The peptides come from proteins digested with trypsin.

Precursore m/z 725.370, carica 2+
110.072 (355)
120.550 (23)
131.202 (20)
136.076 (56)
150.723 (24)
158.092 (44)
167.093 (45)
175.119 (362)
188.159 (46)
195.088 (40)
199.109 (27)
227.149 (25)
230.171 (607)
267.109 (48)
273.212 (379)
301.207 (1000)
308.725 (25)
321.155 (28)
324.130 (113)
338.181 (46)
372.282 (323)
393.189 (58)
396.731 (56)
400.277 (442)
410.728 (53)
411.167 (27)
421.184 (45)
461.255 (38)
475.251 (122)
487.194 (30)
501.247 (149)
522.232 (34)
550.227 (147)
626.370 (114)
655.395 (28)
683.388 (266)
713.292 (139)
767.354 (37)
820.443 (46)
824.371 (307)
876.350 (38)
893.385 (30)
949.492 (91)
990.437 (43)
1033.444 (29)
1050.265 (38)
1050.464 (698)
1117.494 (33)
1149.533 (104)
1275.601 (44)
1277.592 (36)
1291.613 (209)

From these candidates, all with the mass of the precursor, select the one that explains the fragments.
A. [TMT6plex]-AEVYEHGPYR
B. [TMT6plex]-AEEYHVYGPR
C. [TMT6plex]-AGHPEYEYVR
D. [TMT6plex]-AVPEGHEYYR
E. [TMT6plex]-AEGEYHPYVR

D. Looking at matched b and y ions, we get 5 for A, 4 for B, 4 for C, 15 for D and 4 for E.

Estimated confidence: 0.99
Identified fragments: 175.119 y1, 338.181 y2, 501.247 y3, 767.354 y5, 824.371 y6, 1050.464 y8, 1149.533 y9, 301.207 b1, 400.277 b2, 626.370 b4, 683.388 b5, 820.443 b6, 410.728 b6^2+, 949.492 b7, 475.251 b7^2+, 158.092 y1-NH3, 321.155 y2-NH3, 1033.444 y8-NH3, 273.212 a1, 372.282 a2, 655.395 a5, 167.093 int(GH-CO), 195.088 int(GH), 267.109 int(HE), 324.130 int(EGH), 421.184 int(PEGH), 487.194 int(GHEY), 550.227 int(PEGHE), 713.292 int(PEGHEY), 110.072 imm H, 136.076 imm Y, 230.171 cleaved tag